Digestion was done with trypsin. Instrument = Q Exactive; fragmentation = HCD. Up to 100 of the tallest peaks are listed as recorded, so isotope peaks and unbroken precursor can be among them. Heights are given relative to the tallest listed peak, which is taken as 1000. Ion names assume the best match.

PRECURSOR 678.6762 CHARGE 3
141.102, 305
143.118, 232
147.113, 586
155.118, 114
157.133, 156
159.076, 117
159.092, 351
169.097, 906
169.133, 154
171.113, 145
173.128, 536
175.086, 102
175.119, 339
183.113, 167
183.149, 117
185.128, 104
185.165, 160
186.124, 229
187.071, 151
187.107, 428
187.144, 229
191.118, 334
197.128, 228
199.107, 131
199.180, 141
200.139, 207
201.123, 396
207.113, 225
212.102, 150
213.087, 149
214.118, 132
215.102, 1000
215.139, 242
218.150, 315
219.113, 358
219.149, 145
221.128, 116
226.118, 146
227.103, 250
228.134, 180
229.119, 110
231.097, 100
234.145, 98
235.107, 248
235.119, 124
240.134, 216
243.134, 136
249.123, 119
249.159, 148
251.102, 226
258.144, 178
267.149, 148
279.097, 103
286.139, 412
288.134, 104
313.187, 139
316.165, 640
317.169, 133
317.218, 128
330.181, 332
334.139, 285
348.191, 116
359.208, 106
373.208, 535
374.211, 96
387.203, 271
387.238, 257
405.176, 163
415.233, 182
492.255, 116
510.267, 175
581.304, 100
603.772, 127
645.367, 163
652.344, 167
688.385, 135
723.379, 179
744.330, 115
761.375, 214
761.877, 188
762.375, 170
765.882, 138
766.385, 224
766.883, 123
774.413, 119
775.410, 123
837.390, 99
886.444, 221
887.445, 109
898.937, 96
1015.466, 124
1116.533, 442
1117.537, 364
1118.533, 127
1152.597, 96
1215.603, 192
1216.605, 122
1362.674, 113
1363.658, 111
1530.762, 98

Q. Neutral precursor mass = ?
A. That works out to 2033.007 Da: (m/z − 1.00728) × 3.

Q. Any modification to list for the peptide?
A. The answer is no.

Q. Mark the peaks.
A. 147.113 y1, 373.208 y3, 187.107 y3++, 510.267 y4, 581.304 y5, 652.344 y6, 723.379 y7, 886.444 y8, 1116.533 y10, 1215.603 y11, 1362.674 y12, 1530.762 y14, 765.882 y14++, 215.102 b2, 286.139 b3, 492.255 y4-H2O, 258.144 a3, 214.118 int(AAA), 240.134 int(APA), 316.165 int(FAP), 330.181 int(FVT-H2O), 334.139 int(DAF), 348.191 int(FVT), 387.203 int(AFAP), 405.176 int(DAFA), 415.233 int(PAFV), 317.169 int(FAP) M+1, 374.211 y3 M+1, 766.385 y14++ M+1, 766.883 y14++ M+2, 887.445 y8 M+1, 1117.537 y10 M+1, 1118.533 y10 M+2, 1216.605 y11 M+1

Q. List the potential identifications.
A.
#1 VDAFAPAFVTEYAAAHPEK	0.90

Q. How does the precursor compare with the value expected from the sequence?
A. From the calculated m/z, 678.6704, an error of +8.5 ppm follows.

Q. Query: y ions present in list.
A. y1, y3, y4, y5, y6, y7, y8, y10, y11, y12 and y14.

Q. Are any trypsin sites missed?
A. No.

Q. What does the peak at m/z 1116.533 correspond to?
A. m/z 1116.533 represents y10, namely the last 10 residues (TEYAAAHPEK), charge 1+.